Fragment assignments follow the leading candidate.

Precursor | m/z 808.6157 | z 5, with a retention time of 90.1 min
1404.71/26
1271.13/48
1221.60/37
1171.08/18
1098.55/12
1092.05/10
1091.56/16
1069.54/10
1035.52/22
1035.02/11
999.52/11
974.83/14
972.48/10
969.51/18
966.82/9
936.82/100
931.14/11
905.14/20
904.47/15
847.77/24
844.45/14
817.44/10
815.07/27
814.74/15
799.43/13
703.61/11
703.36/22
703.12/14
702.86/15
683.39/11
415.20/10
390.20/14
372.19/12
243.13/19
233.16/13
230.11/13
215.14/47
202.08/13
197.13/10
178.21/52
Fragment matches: 936.82: y23^3 | 1271.13: y20^2 | 215.14: a2 | 1221.60: y19^2 | 815.07: y19^3+i | 1404.71: y23^2 | 847.77: y20^3 | 243.13: b2 | 969.51: y8 | 1171.08: y18^2 | 814.74: y19^3 | 904.47: y22^3 | 390.20: b3 | 844.45: y13^2 | 974.83: y24^3 | 202.08: int. SN | 799.43: b7-H2O | 230.11: int. TQ | 372.19: b3-H2O | 1098.55: y9 | 683.39: y5 | 817.44: b7 | 415.20: int. TQAN
Best candidate: EIFISNITQANPGIVTC(+57.02)LENHPHK(+114.04)LETGQFLTFR
P(correct): 90%
Theoretical neutral mass: 4038.0422 Da
Share of listed intensity explained: 66%
Backbone bonds with an ion: 13 of 33
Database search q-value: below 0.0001
Protein match: Ubiquitin-like modifier-activating enzyme 6 (UBA6, A0AVT1)

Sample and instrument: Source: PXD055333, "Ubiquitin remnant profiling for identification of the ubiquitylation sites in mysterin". Source organism: Homo sapiens. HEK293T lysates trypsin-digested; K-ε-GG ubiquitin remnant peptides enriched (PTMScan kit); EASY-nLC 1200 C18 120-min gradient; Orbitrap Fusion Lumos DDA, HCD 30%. Experimental condition: strain: HEK293T; material: cells; genotype: mysterin RING finger mutant (H4014N) overexpression; extract: K-ε-GG ubiquitin remnant peptide enrichment. Proteolytic enzyme: trypsin. MS2 spectra: HCD, acquired on Orbitrap Fusion Lumos.